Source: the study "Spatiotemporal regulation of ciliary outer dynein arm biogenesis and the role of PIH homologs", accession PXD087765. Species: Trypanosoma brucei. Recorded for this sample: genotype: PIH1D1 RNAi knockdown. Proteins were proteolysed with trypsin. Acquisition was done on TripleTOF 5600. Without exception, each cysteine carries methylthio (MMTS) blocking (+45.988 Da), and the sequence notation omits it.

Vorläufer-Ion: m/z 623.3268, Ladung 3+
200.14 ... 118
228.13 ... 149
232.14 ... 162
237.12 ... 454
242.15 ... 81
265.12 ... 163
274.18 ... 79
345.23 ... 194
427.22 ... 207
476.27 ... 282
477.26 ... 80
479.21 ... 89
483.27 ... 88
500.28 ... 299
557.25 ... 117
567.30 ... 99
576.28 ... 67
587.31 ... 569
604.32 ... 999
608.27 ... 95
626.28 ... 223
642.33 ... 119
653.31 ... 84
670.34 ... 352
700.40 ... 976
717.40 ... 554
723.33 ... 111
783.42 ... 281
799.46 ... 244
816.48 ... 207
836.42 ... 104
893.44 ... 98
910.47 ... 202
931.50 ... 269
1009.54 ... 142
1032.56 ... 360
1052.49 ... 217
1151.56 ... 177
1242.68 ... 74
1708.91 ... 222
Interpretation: TYVDFPITDVLQMIGR - 99%
Chemical formula: C85H134N20O25S
Intensity explained: 56%
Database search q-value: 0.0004
Protein's organism: Trypanosoma brucei
Observed mass: 1866.959 Da
Order not shown by the fragments: T1-Y2, V3-D4, G15-R16
Fragment annotation:
y2 232.14
a2 237.12
internal LQ 242.15
b2 265.12
y3 345.23
internal PITD 427.22
y4 476.27
b4 479.21
y5 604.32
b5-H2O 608.27
b5 626.28
y6 717.40
b6 723.33
y7-NH3 799.46
y7 816.48
b7 836.42
y8 931.50
y9 1032.56
b9 1052.49
b10 1151.56
y11 1242.68